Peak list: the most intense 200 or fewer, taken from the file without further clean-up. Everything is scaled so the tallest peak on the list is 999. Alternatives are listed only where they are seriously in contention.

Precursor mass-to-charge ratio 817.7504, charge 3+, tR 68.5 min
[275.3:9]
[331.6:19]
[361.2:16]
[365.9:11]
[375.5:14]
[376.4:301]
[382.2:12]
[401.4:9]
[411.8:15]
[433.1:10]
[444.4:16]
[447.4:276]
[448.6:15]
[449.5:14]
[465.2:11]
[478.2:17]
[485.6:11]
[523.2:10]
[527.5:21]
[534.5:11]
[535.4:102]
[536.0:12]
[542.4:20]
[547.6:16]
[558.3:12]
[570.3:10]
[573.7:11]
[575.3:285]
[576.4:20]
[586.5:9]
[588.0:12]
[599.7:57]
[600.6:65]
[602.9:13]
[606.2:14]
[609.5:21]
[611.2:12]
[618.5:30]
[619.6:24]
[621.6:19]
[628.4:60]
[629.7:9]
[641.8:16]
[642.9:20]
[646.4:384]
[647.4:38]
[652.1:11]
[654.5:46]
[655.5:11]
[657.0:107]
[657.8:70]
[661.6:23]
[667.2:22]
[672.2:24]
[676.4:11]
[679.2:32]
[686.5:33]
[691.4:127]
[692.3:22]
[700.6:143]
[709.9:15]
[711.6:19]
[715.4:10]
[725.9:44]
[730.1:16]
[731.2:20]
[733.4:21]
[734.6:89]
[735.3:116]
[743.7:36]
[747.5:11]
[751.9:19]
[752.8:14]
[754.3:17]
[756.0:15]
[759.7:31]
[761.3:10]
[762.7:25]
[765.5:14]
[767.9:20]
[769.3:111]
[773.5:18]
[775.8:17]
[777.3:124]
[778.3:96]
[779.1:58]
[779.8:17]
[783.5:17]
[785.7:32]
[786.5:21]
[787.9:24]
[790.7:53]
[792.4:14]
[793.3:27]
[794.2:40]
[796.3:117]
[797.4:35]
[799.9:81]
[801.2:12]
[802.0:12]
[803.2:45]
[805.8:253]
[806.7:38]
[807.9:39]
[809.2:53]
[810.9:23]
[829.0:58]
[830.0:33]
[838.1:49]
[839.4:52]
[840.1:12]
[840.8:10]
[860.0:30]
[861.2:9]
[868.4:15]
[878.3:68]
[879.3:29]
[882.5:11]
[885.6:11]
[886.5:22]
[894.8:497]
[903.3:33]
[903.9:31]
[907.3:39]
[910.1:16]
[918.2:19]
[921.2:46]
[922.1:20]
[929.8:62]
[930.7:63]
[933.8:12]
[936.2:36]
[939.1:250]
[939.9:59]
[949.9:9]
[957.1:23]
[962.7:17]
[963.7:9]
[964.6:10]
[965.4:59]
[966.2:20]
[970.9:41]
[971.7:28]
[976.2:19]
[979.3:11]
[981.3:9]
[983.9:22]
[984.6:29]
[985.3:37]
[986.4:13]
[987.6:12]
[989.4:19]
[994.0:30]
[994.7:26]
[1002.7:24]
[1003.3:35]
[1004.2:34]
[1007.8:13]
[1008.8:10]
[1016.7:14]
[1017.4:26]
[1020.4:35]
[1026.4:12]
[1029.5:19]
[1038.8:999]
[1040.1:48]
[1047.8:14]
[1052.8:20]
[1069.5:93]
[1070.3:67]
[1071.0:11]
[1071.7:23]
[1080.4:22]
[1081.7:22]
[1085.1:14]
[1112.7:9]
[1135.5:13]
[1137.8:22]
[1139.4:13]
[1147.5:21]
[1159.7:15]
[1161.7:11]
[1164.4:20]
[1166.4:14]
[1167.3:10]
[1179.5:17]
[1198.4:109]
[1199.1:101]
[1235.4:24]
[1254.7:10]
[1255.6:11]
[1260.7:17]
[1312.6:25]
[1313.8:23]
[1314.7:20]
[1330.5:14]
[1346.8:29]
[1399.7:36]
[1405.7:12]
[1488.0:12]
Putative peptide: [TMT6plex]-TLMTYMVEGGSSSTMAQAK[TMT6plex] - 99%
Precursor error: +1.3 ppm; Share of listed intensity explained: 48%; From protein: Uroporphyrinogen decarboxylase (Urod, P70697); Location: 160-178; Termini: one end was not made by the enzyme; Order not shown by the fragments: T1-Y5, M6-V7, A16-Q17
Assignments: y1 = 376.4; y2 = 447.4; y2 isotope = 448.6; b7++ = 535.4; y3 or b3 = 575.3; y4 = 646.4; y4 isotope = 647.4; b10++ = 657.0; b11-H2O++ = 691.4; b11++ = 700.6; b12-H2O++ or b12-NH3++ = 735.3; y5 = 777.3; b5 = 839.4; y6 = 878.3; y6 isotope = 879.3; b15-H2O++ = 894.8; y16++ or b16++ = 939.1; y7 = 965.4; b18++ = 1038.8; b7 = 1069.5; b8 = 1198.4; b10 = 1312.6; b10 isotope = 1313.8; b11 = 1399.7

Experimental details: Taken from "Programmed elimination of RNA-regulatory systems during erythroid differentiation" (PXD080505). The study's record names Homo sapiens and Mus musculus. The study asks how the CTLH (GID) ubiquitin ligase complex, directed by YPEL5, eliminates RNA-regulatory proteins during late erythropoiesis. These runs are the 12 basic reversed-phase fractions of one TMT-multiplexed proteomics experiment on sorted blood reticulocytes, apparently comparing mice deficient in UBE2H or MAEA (CTLH pathway components) with controls. Sample conditions: material: sorted blood reticulocytes; method: TMT multiplexed, SPS-MS3 with FAIMS; fraction: BPRP fraction 04. Protein digestion was performed with trypsin. Note that fragmentation was by CID. Fragment m/z values are accurate only to about 0.5.